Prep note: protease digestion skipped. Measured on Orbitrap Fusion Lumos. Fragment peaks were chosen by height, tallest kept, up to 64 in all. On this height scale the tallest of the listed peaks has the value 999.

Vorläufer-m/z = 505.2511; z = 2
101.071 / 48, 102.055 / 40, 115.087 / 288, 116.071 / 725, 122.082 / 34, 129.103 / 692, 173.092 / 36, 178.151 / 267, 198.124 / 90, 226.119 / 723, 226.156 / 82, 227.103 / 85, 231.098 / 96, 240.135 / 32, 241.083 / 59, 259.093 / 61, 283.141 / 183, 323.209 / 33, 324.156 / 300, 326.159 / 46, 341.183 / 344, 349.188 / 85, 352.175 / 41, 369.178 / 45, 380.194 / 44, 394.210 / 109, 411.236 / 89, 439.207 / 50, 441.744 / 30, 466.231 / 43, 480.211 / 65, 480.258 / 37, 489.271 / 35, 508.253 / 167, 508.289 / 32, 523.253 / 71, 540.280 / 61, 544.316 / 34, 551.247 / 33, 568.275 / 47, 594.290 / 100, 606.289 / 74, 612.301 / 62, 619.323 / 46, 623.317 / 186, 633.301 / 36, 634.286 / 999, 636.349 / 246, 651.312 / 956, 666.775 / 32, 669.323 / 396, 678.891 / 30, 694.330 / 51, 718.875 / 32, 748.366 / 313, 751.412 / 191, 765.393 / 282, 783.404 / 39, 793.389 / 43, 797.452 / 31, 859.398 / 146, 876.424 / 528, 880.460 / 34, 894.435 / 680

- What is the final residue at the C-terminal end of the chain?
  It is proline (P).

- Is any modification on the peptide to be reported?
  Nope.

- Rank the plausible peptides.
    EEKPGQPQP (95%)

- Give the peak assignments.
  101.071 is Imm-Q, 102.055 is a1, 116.071 is y1, 226.119 is y2-H2O, 226.156 is int KP, 227.103 is y2-NH3, 231.098 is a2, 241.083 is b2-H2O, 259.093 is b2, 283.141 is int PGQ, 324.156 is y3-NH3, 326.159 is b6-H2O(2+), 341.183 is y3, 369.178 is b3-H2O, 380.194 is int PGQP, 411.236 is int KPGQ, 439.207 is b8-NH3(2+), 466.231 is b4-H2O, 508.253 is int PGQPQ, 523.253 is b5-H2O, 606.289 is y6-NH3, 623.317 is y6, 651.312 is b6-H2O, 669.323 is b6, 748.366 is b7-H2O, 751.412 is y7, 876.424 is b8-H2O, 880.460 is y8, 894.435 is b8

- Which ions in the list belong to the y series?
  y1, y3, y6, y7 and y8.

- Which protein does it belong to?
  FMR1-interacting protein NUFIP2 (NUFIP2, Q7Z417), residues 2 to 10.